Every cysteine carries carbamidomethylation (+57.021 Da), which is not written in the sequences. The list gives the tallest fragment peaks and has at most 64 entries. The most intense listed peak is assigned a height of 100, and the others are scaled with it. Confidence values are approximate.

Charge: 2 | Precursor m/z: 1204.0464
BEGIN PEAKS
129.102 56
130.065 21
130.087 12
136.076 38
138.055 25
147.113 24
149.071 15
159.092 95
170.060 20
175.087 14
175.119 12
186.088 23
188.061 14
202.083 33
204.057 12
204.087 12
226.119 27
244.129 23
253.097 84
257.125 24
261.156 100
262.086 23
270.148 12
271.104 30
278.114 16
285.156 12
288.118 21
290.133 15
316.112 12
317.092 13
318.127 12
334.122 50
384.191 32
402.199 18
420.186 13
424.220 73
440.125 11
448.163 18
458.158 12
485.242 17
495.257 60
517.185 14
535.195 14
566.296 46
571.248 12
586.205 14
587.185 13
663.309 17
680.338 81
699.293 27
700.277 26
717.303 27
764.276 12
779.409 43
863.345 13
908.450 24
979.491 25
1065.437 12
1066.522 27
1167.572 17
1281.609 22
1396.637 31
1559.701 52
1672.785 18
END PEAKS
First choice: WM[+15.9949]NSSLIYDNTSAEVNAAYNK - 99%
Molecular formula: C104H155N27O37S
Precursor error: -0.6 ppm
Explained intensity: 69%
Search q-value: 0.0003
Order taken from the database: W1-M2, S5-L6
Fragment matches: 129.102 is y1-18 | 130.087 is y1-17 | 136.076 is immonium Y | 147.113 is y1 | 159.092 is immonium W | 186.088 is internal-NA | 202.083 is internal-NS | 244.129 is y2-17 | 257.125 is internal-NAA | 261.156 is y2 | 262.086 is internal-M[+15.9949]N | 278.114 is internal-YN | 285.156 is internal-VNA | 288.118 is internal-SAE | 316.112 is b2-18 | 334.122 is b2 | 402.199 is internal-NSSL | 420.186 is internal-NAAY | 424.220 is y3 | 448.163 is b3 | 495.257 is y4 | 517.185 is b4-18 | 535.195 is b4 | 566.296 is y5 | 663.309 is y6-17 | 680.338 is y6 | 717.303 is b6-18 | 779.409 is y7 | 908.450 is y8 | 979.491 is y9 | 1066.522 is y10 | 1167.572 is y11 | 1281.609 is y12 | 1396.637 is y13 | 1559.701 is y14 | 1672.785 is y15

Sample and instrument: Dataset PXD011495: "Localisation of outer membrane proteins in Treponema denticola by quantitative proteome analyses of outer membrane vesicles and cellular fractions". The biological material was derived from Treponema denticola ATCC 35405. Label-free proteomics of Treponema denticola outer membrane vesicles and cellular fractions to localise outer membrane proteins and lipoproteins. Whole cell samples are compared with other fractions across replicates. Recorded for this sample: strain: ATCC 35405. The protease here was trypsin. Fragmentation: HCD; instrument: Q Exactive.